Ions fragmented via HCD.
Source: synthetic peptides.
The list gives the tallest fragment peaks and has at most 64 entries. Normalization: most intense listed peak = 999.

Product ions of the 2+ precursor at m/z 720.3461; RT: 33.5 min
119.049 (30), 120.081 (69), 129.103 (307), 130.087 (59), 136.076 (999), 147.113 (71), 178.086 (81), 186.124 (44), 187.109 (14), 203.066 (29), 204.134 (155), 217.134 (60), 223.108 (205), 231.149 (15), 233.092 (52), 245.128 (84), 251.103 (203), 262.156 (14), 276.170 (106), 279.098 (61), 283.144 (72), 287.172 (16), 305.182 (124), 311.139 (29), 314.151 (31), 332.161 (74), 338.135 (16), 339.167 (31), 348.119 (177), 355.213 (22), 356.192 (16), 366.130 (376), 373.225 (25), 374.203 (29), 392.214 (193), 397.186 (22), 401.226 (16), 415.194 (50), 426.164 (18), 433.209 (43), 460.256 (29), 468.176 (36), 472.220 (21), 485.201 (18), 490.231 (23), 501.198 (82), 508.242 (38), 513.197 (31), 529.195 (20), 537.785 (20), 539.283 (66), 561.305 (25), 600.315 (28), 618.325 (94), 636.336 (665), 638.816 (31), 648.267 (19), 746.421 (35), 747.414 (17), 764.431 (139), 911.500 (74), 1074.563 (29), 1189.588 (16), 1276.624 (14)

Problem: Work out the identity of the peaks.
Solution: 147.113 is y1 +K; 204.134 is y2 +G; 305.182 is y3 +T; 392.214 is y4 +S; 539.283 is y5 +F; 636.336 is y6 +P; 764.431 is y7 +K; 911.500 is y8 +F; 1074.563 is y9 +Y; 537.785 is y9(2+); 1189.588 is y10 +D; 1276.624 is y11 +S; 638.816 is y11(2+); 251.103 is b2 +YS; 366.130 is b3 +D; 529.195 is b4 +Y; 129.103 is y1-H2O; 130.087 is y1-NH3; 186.124 is y2-H2O; 187.109 is y2-NH3; 287.172 is y3-H2O; 374.203 is y4-H2O; 618.325 is y6-H2O; 746.421 is y7-H2O; 233.092 is b2-H2O; 348.119 is b3-H2O; 223.108 is a2; 338.135 is a3; 501.198 is a4; 203.066 is internal SD; 217.134 is internal PF-CO; 245.128 is internal PF; 276.170 is internal FK; 279.098 is internal DY; 283.144 is internal YF-CO; 311.139 is internal YF; 314.151 is internal PFS-H2O; 332.161 is internal PFS; 373.225 is internal FKP; 426.164 is internal DYF; 433.209 is internal PFST; 460.256 is internal KPFS; 490.231 is internal PFSTG; 513.197 is internal SDYF; 120.081 is imm(F); 136.076 is imm(Y)

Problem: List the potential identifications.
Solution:
#1 YSDYFKPFSTGK (prob. 0.99)